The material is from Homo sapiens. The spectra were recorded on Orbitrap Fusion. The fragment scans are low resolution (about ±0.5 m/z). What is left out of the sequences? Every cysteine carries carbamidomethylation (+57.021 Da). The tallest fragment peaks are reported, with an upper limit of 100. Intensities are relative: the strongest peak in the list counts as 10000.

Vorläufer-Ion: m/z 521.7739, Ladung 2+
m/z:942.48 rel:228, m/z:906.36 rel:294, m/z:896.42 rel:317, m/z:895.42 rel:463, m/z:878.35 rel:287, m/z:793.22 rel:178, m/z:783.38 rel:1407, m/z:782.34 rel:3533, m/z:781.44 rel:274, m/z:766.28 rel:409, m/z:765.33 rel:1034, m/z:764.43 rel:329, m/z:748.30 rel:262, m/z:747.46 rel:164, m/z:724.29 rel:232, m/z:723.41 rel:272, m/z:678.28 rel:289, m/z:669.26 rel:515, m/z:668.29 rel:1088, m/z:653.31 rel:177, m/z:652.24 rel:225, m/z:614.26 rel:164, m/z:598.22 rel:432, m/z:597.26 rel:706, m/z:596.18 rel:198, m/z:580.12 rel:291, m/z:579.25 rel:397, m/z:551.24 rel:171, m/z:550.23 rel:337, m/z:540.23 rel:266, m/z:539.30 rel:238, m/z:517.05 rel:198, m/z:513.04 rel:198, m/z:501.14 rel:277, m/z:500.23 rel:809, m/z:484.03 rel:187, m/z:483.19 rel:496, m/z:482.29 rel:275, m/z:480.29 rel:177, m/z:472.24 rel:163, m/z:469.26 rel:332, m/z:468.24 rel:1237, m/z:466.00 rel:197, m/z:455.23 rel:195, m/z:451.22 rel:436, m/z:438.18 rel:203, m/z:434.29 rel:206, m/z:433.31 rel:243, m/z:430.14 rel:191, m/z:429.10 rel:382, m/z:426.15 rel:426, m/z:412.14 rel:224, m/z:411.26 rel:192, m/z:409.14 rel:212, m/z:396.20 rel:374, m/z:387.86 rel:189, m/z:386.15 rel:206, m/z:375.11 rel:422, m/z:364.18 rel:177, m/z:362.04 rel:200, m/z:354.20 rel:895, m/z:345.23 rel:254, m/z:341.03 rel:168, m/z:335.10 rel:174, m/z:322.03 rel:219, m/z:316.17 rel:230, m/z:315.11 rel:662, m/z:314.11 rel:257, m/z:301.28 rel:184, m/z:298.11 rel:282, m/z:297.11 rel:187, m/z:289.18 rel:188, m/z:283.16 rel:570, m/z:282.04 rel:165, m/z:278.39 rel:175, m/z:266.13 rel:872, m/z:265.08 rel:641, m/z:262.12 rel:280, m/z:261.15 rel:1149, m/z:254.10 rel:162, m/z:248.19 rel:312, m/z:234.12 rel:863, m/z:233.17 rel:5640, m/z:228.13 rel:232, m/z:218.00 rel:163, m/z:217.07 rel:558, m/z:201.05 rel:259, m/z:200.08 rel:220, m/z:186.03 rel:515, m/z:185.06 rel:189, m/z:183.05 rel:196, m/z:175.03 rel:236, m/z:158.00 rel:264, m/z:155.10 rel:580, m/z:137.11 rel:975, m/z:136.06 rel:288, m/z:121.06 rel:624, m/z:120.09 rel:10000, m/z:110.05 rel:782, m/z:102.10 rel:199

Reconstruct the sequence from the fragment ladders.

The neutral mass of the precursor (m/z 521.7739, 2+) is 1041.533 Da.

y series, C-terminal end first, starting from the mass of water plus a proton (19.018):
y(n) 155.10: +136.08 = an unassigned stretch
y(n) 283.16: +128.06 = K/Q
y(n) 354.20: +71.04 = A
y(n) 468.24: +114.04 = N
y(n) 597.26: +129.02 = E
y(n) 668.29: +71.03 = A
y(n) 782.34: +114.05 = N
y(n) 895.42: +113.08 = L/I
Gap between the last y ion and the whole peptide (MH+): 147.12 = F

b ladder, read from the N-terminal end, beginning with a proton (1.007):
b2 261.15: +260.14 = a gap consistent with E + M, or F + L/I, or L/I + M(+15.99), or P + Y
b3 375.11: +113.96 = N

Reading, N- to C-terminus: FLNAENA(K/Q){136.08} (unresolved stretches are given as masses). I and L are not distinguished.

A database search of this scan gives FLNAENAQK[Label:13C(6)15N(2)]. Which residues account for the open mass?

136.08 = K[Label:13C(6)15N(2)] (calculated 136.109)
Total: 1041.533 Da calculated, 1041.533 Da from the precursor.

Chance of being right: 0.99
Annotation: 155.10 is y1, 283.16 is y2, 354.20 is y3, 468.24 is y4, 597.26 is y5, 668.29 is y6, 782.34 is y7, 895.42 is y8, 261.15 is b2, 375.11 is b3, 137.11 is y1-H2O, 266.13 is y2-NH3, 451.22 is y4-NH3, 579.25 is y5-H2O, 764.43 is y7-H2O, 765.33 is y7-NH3, 429.10 is b4-NH3, 233.17 is a2, 469.26 is y4 13C, 669.26 is y6 13C, 766.28 is y7-NH3 13C, 783.38 is y7 13C, 896.42 is y8 13C